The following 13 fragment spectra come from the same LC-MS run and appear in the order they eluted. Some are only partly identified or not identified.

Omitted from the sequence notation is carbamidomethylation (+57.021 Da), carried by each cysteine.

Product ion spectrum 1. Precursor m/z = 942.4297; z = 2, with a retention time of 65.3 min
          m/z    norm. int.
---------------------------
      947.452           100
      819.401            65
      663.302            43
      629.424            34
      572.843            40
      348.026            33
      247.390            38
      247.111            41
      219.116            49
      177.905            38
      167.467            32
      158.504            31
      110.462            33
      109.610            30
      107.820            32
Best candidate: M(+15.99)VGESTESVGAGVGGGSSGNK picked at isotope +1
ID confidence: 60%
Other candidates: other [40%]
Precursor neutral mass: 1882.845 Da (M+1 peak)
Fragment matches: 219.12 = a2, 247.11 = b2, 663.30 = y8, 819.40 = y10, 947.45 = y12

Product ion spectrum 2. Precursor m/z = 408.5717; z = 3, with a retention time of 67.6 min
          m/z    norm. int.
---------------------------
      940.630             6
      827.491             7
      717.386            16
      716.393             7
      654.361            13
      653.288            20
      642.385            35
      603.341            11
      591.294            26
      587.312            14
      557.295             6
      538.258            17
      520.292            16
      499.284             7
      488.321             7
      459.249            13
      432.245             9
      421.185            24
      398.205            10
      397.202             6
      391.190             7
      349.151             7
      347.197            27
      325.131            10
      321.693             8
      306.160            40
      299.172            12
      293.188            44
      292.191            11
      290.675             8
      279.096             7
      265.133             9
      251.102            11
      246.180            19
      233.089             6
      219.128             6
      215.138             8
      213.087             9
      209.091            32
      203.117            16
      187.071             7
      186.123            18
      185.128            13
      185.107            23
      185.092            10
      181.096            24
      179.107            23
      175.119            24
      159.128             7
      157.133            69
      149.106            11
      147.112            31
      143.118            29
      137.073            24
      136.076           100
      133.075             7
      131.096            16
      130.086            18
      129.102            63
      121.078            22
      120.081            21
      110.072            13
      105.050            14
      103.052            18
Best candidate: ALPDGKPIGEVK
ID confidence: 99%
Other candidates: none
Mass error: +0.9 ppm; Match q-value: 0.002; Protein's organism: Physcomitrium patens; Precursor neutral mass: 1222.693 Da; Cleavage: one end was not made by the enzyme
Fragment matches: 129.10 = y1-H2O, 130.09 = y1-NH3, 147.11 = y1, 157.13 = a2, 179.11 = y3-H2O++, 185.13 = b2, 246.18 = y2, 321.69 = y6++, 347.20 = y10+++, 397.20 = b4, 398.21 = internal-PDGK, 432.25 = y4, 520.29 = y10++, 642.39 = y6, 827.49 = y8

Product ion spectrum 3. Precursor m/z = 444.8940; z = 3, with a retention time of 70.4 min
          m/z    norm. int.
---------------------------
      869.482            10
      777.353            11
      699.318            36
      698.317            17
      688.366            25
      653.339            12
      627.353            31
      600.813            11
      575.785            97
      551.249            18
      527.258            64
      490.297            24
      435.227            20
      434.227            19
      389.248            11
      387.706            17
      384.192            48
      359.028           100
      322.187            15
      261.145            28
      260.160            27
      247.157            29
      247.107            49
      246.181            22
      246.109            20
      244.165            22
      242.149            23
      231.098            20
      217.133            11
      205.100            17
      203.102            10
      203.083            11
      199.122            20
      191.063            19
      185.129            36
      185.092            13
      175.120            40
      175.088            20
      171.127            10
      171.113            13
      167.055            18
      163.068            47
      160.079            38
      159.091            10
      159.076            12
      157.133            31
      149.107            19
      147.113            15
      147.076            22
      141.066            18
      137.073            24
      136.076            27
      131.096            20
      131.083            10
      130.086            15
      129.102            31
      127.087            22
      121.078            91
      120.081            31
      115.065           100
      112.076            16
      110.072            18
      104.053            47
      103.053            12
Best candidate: MTTEELHTTIR picked at isotope +1
ID confidence: 90%
Other candidates: none
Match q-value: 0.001; Protein's organism: Physcomitrium patens; Precursor neutral mass: 1331.660 Da (M+1 peak)
Fragment matches: 104.05 = imm M, 110.07 = imm H, 175.12 = y1, 205.10 = a2, 389.25 = y3, 490.30 = y4, 600.81 = y10++, 627.35 = y5, 869.48 = y7

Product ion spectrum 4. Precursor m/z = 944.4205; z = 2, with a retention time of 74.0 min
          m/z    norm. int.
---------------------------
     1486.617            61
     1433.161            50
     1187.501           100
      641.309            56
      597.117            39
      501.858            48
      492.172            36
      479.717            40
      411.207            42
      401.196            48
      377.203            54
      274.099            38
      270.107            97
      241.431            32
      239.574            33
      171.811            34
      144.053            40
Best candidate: ASELNNATNDSETYTEK picked at isotope +1
ID confidence: 90%
Other candidates: none
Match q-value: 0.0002; Protein's organism: Physcomitrium patens; Precursor neutral mass: 1886.826 Da (M+1 peak)
Fragment matches: 270.11 = b3-H2O, 377.20 = y3, 401.20 = b4, 641.31 = y5, 1187.50 = y10, 1486.62 = y13

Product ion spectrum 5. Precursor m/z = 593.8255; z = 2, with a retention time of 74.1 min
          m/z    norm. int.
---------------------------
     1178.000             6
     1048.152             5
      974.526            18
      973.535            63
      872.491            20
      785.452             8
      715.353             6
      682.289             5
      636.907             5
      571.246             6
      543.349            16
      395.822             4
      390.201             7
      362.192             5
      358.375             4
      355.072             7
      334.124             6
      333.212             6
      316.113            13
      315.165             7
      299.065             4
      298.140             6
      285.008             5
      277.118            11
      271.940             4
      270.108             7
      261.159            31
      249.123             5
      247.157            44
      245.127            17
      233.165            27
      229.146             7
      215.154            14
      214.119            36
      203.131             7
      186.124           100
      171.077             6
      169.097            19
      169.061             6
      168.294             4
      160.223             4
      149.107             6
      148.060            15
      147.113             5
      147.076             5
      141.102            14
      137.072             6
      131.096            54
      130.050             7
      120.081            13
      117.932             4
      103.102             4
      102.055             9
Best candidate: NVTSGANPISVK
ID confidence: 99%
Other candidates: none
Mass error: +0.9 ppm; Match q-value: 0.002; Protein's organism: Physcomitrium patens; Precursor neutral mass: 1185.636 Da; Cleavage: one end was not made by the enzyme
Fragment matches: 147.11 = y1, 186.12 = a2, 214.12 = b2, 298.14 = b3-NH3, 315.17 = b3, 333.21 = y3, 543.35 = y5, 785.45 = y8, 872.49 = y9, 973.54 = y10

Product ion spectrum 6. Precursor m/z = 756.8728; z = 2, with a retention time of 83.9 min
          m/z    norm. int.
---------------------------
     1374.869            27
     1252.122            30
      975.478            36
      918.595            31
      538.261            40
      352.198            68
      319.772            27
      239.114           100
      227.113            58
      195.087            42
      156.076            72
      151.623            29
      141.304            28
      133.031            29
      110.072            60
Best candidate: THLADPWHNTIAH
ID confidence: 90%
Other candidates: none
Mass error: +2.7 ppm; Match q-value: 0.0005; Precursor neutral mass: 1511.731 Da; Cleavage: one end was not made by the enzyme
Fragment matches: 110.07 = imm H, 156.08 = y1, 227.11 = y2, 239.11 = b2, 352.20 = b3, 538.26 = b5, 975.48 = y8

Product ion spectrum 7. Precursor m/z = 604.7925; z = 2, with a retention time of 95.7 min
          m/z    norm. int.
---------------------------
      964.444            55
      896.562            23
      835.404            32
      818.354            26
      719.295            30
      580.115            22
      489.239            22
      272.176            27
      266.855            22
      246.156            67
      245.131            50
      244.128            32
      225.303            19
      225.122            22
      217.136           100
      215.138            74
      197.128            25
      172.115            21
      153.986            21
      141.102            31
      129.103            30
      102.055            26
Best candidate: MIEAQFGADAR
ID confidence: 85%
Other candidates: other [15%]
Mass error: +4.0 ppm; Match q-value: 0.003; Protein's organism: Physcomitrium patens; Precursor neutral mass: 1207.570 Da
Fragment matches: 102.06 = imm E, 217.14 = a2, 245.13 = b2, 246.16 = y2, 489.24 = y5, 835.40 = y8, 964.44 = y9

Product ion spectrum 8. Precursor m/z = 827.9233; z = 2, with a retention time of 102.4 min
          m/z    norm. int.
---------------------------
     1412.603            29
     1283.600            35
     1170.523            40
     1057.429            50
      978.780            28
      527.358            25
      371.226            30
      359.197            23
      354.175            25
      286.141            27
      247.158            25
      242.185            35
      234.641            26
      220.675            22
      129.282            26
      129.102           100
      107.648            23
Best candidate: IKEIISEEESSFSR picked at isotope +1
ID confidence: 90%
Other candidates: none
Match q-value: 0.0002; Protein's organism: Physcomitrium patens; Precursor neutral mass: 1653.832 Da (M+1 peak)
Fragment matches: 242.19 = b2, 371.23 = b3, 1057.43 = y9, 1170.52 = y10, 1283.60 = y11

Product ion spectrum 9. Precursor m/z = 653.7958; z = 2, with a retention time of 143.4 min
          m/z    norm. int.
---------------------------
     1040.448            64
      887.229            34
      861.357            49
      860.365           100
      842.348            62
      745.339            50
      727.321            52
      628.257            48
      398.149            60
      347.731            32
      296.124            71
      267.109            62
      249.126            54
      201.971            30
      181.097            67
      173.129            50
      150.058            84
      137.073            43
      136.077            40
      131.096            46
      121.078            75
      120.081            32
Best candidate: EHMFTVDPTVM
ID confidence: 99%
Other candidates: none
Mass error: +2.8 ppm; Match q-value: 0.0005; Protein's organism: Physcomitrium patens; Precursor neutral mass: 1305.577 Da; Cleavage: one end was not made by the enzyme
Fragment matches: 120.08 = imm F, 150.06 = y1, 249.13 = y2, 267.11 = b2, 398.15 = b3, 628.26 = b5-H2O, 727.32 = b6-H2O, 745.34 = b6, 842.35 = b7-H2O, 860.37 = b7, 1040.45 = b9-H2O

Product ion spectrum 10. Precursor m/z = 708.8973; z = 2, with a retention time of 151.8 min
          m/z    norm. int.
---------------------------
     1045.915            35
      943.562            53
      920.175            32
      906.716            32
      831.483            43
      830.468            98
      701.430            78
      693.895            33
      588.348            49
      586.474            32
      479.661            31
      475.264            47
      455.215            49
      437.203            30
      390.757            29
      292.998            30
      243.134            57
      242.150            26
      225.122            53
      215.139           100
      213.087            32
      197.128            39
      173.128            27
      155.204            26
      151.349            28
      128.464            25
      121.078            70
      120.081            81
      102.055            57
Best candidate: ELETLELITQAR picked at isotope +1
ID confidence: 99%
Other candidates: none
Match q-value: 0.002; Protein's organism: Physcomitrium patens; Precursor neutral mass: 1415.780 Da (M+1 peak)
Fragment matches: 102.06 = a1, 215.14 = a2, 225.12 = b2-H2O, 243.13 = b2, 455.22 = b4-H2O, 475.26 = y4, 588.35 = y5, 701.43 = y6, 830.47 = y7, 943.56 = y8

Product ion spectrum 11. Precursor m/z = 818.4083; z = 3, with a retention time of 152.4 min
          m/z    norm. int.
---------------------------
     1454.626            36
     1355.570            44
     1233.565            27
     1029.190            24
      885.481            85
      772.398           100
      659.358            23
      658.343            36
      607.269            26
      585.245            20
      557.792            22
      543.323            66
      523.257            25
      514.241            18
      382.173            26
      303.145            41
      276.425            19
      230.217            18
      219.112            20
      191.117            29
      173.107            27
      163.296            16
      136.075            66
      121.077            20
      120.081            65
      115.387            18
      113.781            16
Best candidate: AFYAFEHM(+15.99)EVGGVILNDSPALR picked at isotope +1
ID confidence: 90%
Other candidates: none
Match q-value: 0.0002; Protein's organism: Physcomitrium patens; Precursor neutral mass: 2452.203 Da (M+1 peak)
Fragment matches: 120.08 = imm F, 136.08 = imm Y, 191.12 = a2, 219.11 = b2, 382.17 = b3, 543.32 = y5, 658.34 = y6, 772.40 = y7, 885.48 = y8, 1355.57 = b12, 1454.63 = b13

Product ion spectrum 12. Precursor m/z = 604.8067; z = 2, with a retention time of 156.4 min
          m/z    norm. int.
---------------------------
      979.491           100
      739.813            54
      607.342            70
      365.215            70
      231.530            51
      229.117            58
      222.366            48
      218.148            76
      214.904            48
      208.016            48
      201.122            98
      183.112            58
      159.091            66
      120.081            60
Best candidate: LDDAWLEFAK picked at isotope +1
ID confidence: 80%
Other candidates: other [20%]
Precursor neutral mass: 1207.599 Da (M+1 peak)
Fragment matches: 120.08 = imm F, 159.09 = imm W, 201.12 = a2, 218.15 = y2, 229.12 = b2, 365.22 = y3, 607.34 = y5, 979.49 = y8

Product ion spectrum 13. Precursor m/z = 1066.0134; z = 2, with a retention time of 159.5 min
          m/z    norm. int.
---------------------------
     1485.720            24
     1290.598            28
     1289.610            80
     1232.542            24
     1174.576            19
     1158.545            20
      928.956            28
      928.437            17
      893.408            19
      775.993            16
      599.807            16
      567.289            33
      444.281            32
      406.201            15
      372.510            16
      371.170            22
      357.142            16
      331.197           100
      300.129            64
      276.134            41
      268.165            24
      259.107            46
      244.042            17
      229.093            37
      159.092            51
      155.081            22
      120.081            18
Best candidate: GPLENLNDHLADPVANNAWA
ID confidence: 90%
Other candidates: none
Mass error: -0.4 ppm; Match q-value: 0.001; Precursor neutral mass: 2130.012 Da; Cleavage: one end was not made by the enzyme
Fragment matches: 155.08 = b2, 159.09 = imm W, 268.17 = b3, 276.13 = y2, 300.13 = internal-ANN, 567.29 = internal-PVANNA, 928.44 = b18++, 1174.58 = b11, 1289.61 = b12, 1485.72 = b14

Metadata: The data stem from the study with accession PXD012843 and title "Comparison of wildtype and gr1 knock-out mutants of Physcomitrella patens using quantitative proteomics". Biological source: Physcomitrium patens. Recorded for this sample: material: protonema; treatment: low light; mixed genotypes: wild type background (plastid roGFP2 sensor line) and gr1 knockout. Peptides were generated by digestion with trypsin. Instrument = Q Exactive; fragmentation = HCD.